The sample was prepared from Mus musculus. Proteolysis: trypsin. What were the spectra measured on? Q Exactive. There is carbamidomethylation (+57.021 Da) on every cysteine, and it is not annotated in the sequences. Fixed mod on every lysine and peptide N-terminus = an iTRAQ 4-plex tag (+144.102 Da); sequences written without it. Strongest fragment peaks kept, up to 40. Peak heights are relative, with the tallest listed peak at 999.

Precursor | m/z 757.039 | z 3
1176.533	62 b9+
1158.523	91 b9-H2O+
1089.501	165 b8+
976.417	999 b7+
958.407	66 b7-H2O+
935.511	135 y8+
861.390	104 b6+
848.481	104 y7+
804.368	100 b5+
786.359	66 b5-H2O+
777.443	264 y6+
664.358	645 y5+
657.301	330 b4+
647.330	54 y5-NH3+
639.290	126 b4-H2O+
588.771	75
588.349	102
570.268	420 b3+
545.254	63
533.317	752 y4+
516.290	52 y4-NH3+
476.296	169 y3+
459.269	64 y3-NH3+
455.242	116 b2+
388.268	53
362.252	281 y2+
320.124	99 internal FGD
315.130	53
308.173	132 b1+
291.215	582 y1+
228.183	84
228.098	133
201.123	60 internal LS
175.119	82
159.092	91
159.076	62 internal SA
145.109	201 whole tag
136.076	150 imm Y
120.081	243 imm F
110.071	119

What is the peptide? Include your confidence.
YFDSFGDLSSASAIMGNAK (prob. 0.99)

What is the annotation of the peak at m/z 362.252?
The ion y2+ accounts for m/z 362.252: the last 2 residues (AK), charge 1+.

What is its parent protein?
Hemoglobin subunit beta-1 (Hbb-b1, P02088), residues 42 to 60 (other genes whose proteins hold it: 3).